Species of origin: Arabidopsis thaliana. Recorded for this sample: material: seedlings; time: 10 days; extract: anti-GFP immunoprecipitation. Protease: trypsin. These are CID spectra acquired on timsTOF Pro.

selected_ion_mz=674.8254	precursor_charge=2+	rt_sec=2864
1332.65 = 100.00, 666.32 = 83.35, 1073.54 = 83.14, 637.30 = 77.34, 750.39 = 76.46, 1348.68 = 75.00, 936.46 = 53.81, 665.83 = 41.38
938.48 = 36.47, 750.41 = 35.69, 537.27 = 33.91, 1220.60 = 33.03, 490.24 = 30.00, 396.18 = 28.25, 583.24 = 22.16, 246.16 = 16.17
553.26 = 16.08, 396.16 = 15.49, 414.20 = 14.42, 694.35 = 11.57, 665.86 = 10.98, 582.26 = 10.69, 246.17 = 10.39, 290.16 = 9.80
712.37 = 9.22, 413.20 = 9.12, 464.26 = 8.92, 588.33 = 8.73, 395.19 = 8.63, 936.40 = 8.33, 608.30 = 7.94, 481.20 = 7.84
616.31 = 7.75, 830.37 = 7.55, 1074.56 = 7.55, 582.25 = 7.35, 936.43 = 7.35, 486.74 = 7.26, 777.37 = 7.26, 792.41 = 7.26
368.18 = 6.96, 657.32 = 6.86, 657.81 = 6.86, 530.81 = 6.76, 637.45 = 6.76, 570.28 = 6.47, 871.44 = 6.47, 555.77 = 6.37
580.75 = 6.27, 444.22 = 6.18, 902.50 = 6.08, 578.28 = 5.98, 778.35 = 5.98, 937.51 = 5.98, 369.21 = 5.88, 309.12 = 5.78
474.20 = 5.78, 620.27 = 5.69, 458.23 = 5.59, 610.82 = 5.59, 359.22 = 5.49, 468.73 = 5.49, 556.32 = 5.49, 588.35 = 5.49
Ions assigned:
mz,ion
246.16,y2 +AR
637.30,y5 +FED
750.39,y6 +L
936.46,y7 +W
1073.54,y8 +H
537.27,y8^2
1220.60,y9 +F
413.20,b3 +QFH
712.37,b5 +WL
620.27,y5-NH3
395.19,b3-H2O
396.16,b3-NH3
582.25,b4-NH3
694.35,b5-H2O
665.83,parent-H2O^2
666.32,parent-NH3^2
Candidate: QFHWLFEDAR
Certainty: 0.99
Competing matches: none
PTMs: none | Share of listed intensity explained: 47% | Bonds covered: 6 of 9 | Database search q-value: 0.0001 | Order not shown by the fragments: F6-D8, A9-R10